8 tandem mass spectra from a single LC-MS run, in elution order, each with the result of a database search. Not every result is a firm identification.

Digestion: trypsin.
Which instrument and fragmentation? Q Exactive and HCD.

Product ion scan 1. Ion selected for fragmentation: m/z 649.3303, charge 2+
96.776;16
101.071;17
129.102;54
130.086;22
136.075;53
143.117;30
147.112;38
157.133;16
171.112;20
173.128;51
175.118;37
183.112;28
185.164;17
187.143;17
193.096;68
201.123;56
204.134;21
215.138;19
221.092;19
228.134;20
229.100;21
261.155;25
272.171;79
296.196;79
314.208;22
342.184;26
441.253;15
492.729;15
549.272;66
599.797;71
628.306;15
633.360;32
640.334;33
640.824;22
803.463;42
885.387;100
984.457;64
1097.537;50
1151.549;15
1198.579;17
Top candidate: VTLVSESEGLNK plus a sodium ion in place of a proton (+21.982 Da), site not determined
Estimated probability: 90%
Precursor neutral mass: 1296.646 Da
Interpreted peaks: y1-H2O (129.102), y1-NH3 (130.086), GL-CO internal (143.117), y1 (147.112), GL internal (171.112), a2 (173.128), b2-H2O (183.112), TL-CO internal (187.143), b2 (201.123), TL internal (215.138), LN internal (228.134), y2 (261.155), b3-H2O (296.196), b3 (314.208), y9 2+ (492.729), y10 2+ (549.272), y11 2+ (599.797), y8 (885.387), y9 (984.457), y10 (1097.537), b11 (1151.549), y11 (1198.579)

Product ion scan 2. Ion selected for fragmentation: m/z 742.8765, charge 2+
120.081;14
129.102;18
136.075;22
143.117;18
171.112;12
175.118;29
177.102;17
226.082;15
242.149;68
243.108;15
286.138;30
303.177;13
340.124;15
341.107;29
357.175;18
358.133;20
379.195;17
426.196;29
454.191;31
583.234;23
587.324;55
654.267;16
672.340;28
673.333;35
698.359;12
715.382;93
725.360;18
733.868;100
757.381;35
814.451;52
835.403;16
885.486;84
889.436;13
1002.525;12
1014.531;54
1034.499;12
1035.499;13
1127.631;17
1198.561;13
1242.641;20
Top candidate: QNDLEAVQGNIQR
Estimated probability: 99%
Mods: none
Chemical formula: C60H101N21O23
Error: +0.4 ppm
Precursor neutral mass: 1483.738 Da
Peptide ends: one end was not made by the enzyme
Interpreted peaks: AV-CO internal (143.117), AV internal (171.112), y1 (175.118), b2-NH3 (226.082), IQ internal (242.149), b2 (243.108), y2 (303.177), b3-H2O (340.124), b3-NH3 (341.107), b3 (358.133), b4-NH3 (454.191), b5-NH3 (583.234), y5 (587.324), b6-NH3 (654.267), y6-NH3 (698.359), y6 (715.382), prec-H2O 2+ (733.868), y7 (814.451), y8 (885.486), y9 (1014.531), y11 (1242.641)

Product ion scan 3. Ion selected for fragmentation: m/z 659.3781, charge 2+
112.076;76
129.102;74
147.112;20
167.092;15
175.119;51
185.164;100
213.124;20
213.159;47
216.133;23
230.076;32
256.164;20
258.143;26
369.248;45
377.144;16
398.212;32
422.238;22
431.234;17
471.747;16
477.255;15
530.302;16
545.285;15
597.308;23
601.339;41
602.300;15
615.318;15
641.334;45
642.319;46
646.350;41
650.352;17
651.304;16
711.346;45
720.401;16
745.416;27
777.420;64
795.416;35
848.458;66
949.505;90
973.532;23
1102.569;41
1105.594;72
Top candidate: IVKQ[+0.9840]AGGQLFQK
Estimated probability: 65%
Alternatives: other (35%)
Precursor neutral mass: 1316.742 Da
Interpreted peaks: y1-H2O (129.102), y1 (147.112), a2 (185.164), b2 (213.159), y2-NH3 (258.143), y3 (422.238), y5-NH3 (646.350), y6 (720.401), y7 (777.420), y8 (848.458), y10 (1105.594)

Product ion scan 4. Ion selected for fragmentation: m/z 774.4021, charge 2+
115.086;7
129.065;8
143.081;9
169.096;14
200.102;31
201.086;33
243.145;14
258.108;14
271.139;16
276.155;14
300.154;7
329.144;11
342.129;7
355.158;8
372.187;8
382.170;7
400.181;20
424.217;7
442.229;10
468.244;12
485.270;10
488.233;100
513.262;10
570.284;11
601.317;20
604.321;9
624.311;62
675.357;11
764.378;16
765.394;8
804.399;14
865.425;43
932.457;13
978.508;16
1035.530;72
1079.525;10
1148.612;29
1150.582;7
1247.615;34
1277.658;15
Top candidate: unknown
Precursor neutral mass: 1546.790 Da

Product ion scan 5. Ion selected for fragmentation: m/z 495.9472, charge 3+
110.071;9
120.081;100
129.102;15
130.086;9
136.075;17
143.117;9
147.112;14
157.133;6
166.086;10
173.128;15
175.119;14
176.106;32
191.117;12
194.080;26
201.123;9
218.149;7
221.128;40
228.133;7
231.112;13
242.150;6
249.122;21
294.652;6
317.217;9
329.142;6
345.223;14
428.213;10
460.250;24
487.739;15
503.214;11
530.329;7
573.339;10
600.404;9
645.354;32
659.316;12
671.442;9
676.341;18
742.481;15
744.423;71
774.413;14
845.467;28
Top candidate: [+57.0215]-SKDDLQAAIQLVK
Estimated probability: 15%
Alternatives: SK[+57.0215]DDLQAAIQLVK (15%); other (70%)
Precursor neutral mass: 1484.820 Da
Interpreted peaks, assuming the first: y1-H2O (129.102), y1-NH3 (130.086), y1 (147.112), b4 (503.214), y5 (600.404), y6 (671.442), y7 (742.481)

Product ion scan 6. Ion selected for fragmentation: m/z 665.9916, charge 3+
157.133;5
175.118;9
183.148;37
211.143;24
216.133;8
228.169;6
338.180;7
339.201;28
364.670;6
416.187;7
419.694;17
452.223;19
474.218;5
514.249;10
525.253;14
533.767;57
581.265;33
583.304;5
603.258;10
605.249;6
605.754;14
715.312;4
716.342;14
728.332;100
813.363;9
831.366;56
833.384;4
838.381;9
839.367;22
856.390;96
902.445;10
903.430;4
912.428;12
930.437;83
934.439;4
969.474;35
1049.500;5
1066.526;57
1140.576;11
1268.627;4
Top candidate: not identified
Precursor neutral mass: 1994.953 Da

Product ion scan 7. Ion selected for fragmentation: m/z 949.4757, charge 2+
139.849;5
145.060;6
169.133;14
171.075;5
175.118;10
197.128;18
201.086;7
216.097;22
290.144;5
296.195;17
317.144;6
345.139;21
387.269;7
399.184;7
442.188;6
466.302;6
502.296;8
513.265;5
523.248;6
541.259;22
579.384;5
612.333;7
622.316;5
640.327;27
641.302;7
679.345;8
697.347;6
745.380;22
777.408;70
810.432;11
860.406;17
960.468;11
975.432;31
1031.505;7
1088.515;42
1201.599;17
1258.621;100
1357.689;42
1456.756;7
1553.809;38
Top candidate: no reliable match
Precursor neutral mass: 1896.937 Da

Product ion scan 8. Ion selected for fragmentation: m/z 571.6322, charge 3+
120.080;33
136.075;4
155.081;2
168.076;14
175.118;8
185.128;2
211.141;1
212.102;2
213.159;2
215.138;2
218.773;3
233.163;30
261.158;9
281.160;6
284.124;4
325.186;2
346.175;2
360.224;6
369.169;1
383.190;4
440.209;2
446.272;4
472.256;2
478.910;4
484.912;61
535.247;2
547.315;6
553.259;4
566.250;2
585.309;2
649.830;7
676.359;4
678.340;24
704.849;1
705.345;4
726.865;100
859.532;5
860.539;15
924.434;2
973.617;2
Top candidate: unidentified
Precursor neutral mass: 1711.875 Da